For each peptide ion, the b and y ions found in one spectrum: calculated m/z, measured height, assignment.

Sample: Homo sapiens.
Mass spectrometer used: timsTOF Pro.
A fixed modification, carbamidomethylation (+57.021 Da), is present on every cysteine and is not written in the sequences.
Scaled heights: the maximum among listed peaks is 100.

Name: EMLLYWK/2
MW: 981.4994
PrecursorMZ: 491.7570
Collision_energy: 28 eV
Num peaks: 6
333.19 63 y2
374.17 45 b3
496.26 94 y3
609.34 55 y4
722.42 100 y5
853.46 27 y6

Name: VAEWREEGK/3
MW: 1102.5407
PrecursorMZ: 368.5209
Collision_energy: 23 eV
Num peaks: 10
204.13 41 y2
333.18 50 y3
402.70 57 y6++
462.22 33 y4
467.22 43 y7++
502.74 100 y8++
618.32 25 y5
771.38 24 b6
804.40 36 y6
933.44 11 y7

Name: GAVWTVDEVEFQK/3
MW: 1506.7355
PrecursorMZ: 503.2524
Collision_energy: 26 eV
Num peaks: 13
228.13 37 b3
275.17 84 y2
414.21 81 b4
422.24 86 y3
515.26 79 b5
551.28 100 y4
614.33 32 b6
640.81 66 y10++
650.35 9 y5
729.36 62 b7
779.39 86 y6
894.42 47 y7
993.49 78 y8

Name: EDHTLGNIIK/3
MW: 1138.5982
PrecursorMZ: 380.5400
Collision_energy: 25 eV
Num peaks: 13
260.20 56 y2
327.15 62 b6++
373.28 100 y3
382.14 68 b3
384.17 90 b7++
448.27 62 y8++
483.18 35 b4
487.32 33 y4
505.79 44 y9++
544.35 16 y5
653.29 76 b6
767.33 33 b7
880.42 56 b8

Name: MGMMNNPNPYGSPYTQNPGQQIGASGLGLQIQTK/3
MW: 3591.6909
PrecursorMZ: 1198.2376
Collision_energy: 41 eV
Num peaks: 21
248.16 21 y2
376.22 17 y3
489.30 17 y4
565.19 22 b5
617.36 19 y5
679.24 34 b6
707.41 35 y14++
730.45 18 y6
787.47 35 y7
848.47 100 y17++
890.33 28 b8
905.49 51 y18++
987.38 25 b9
1020.05 41 y20++
1044.60 17 y10
1101.58 21 y21++
1207.47 21 b11
1352.19 11 y26++
1413.81 8 y14
1554.62 23 b14
1695.94 5 y17

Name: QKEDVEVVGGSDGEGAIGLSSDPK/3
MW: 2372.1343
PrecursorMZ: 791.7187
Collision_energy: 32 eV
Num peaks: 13
244.17 50 y2
444.25 98 y9++
446.22 61 y4
533.26 62 y5
703.36 77 y7
729.34 26 b6
779.35 100 b16++
816.45 24 y8
828.41 79 b7
927.48 61 b8
936.96 47 y20++
944.50 46 y10
984.50 29 b9

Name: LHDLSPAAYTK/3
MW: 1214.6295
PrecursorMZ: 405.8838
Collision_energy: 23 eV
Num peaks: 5
479.26 71 b4
482.26 79 y4
566.29 22 b5
734.38 100 b7
805.42 63 b8

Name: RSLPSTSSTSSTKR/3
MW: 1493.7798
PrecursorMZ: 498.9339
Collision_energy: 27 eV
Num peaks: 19
246.15 36 y4++
289.67 84 y5++
303.21 43 y2
340.19 34 y6++
357.22 100 b3
404.26 65 y3
454.28 38 b4
491.29 49 y4
541.31 21 b5
578.33 32 y5
642.36 40 b6
679.37 57 y6
729.39 31 b7
766.41 37 y7
816.42 20 b8
853.44 28 y8
917.47 19 b9
954.49 57 y9
1041.52 11 y10

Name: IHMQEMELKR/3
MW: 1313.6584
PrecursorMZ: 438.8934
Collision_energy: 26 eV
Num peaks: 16
251.15 39 b2
303.21 43 y2
382.19 38 b3
403.22 40 y6++
416.30 79 y3
467.24 44 y7++
510.25 16 b4
532.77 27 y8++
545.34 100 y4
601.29 61 y9++
639.29 32 b5
676.38 20 y5
805.42 19 y6
899.38 21 b7
933.48 24 y7
1064.52 18 y8

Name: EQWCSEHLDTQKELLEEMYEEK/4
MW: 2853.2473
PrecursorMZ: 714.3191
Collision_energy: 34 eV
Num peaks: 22
258.11 68 b2
276.16 72 y2
405.20 61 y3
568.26 33 y4
699.30 47 y5
707.79 74 b11++
720.85 84 y11++
784.88 55 y12++
828.34 43 y6
835.40 38 y13++
892.92 100 y14++
949.46 83 y15++
957.35 19 b7
957.39 33 y7
1017.99 46 y16++
1070.44 51 b8
1070.47 50 y8
1126.03 32 y18++
1183.56 38 y9
1206.04 61 y19++
1312.60 38 y10
1440.69 47 y11

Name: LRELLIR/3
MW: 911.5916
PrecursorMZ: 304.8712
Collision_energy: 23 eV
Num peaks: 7
270.19 100 b2
288.20 26 y2
399.24 73 b3
400.26 28 y6++
401.29 60 y3
512.32 66 b4
514.37 58 y4

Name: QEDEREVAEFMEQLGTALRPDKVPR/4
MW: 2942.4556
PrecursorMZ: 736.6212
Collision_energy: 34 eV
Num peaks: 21
258.11 44 b2
394.16 100 b6++
479.22 53 b8++
490.80 55 y8++
499.34 90 y4
543.74 47 b9++
605.36 48 y11++
617.27 36 b10++
661.90 51 y12++
682.79 61 b11++
711.41 34 y6
725.93 70 y13++
747.31 39 b12++
787.32 46 b6
790.45 98 y14++
855.97 33 y15++
867.89 34 b14++
886.39 26 b7
929.50 36 y16++
1029.54 26 y18++
1086.47 42 b9

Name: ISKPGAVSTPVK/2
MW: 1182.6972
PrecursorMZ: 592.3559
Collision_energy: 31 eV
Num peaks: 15
329.22 8 b3
343.23 34 y3
426.27 38 b4
444.28 37 y4
483.29 10 b5
531.31 26 y5
554.33 21 b6
630.38 23 y6
653.40 15 b7
740.43 8 b8
758.44 19 y8
841.48 15 b9
855.49 100 y9
983.59 14 y10
1037.60 24 b11

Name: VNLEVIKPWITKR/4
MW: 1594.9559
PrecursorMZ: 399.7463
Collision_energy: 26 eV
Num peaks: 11
303.21 75 y2
404.26 54 y3
464.79 92 y7++
517.35 56 y4
555.31 43 b5
570.87 100 y9++
635.39 60 y10++
703.42 42 y5
800.48 76 y6
928.57 53 y7
1041.66 15 y8